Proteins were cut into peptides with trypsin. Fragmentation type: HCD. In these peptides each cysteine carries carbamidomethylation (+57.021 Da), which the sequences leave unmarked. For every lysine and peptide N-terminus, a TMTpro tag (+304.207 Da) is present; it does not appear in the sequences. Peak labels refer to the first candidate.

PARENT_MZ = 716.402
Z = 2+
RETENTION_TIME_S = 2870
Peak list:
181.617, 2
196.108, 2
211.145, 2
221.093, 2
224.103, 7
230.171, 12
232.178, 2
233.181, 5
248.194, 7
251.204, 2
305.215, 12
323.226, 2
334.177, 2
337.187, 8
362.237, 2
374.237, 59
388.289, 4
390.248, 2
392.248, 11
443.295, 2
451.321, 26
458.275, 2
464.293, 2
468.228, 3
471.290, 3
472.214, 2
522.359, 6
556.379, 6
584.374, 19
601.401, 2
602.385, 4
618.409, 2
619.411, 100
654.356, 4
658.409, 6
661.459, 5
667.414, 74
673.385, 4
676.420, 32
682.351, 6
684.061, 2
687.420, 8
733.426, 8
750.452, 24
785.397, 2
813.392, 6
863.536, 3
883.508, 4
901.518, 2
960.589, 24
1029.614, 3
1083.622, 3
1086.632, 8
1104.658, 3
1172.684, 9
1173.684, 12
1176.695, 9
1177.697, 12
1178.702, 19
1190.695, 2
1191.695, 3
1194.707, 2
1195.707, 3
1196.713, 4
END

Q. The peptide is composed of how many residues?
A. 7 amino acid residues.

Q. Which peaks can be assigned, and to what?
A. 451.321 y1 +K | 522.359 y2 +A | 619.411 y3 +P | 750.452 y4 +M | 863.536 y5 +L | 960.589 y6 +P | 472.214 b1 +S[Phospho] | 682.351 b3 +PL | 813.392 b4 +M | 601.401 y3-H2O | 602.385 y3-NH3 | 733.426 y4-NH3 | 471.290 b2-H3PO4 | 584.374 b3-H3PO4 | 883.508 b6-H3PO4 | 654.356 a3 | 785.397 a4 | 667.414 parent-H3PO4++ | 211.145 internal PL | 305.215 tag ion

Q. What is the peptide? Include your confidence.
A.
- S[Phospho]PLMPAK 0.99

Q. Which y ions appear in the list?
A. y1, y2, y3, y4, y5 and y6.

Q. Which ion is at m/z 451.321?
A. What appears at m/z 451.321 is y1, namely the last residue (K), charge 1+.

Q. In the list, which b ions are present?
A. b1, b3 and b4.

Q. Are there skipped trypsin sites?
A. Missed cleavages: none.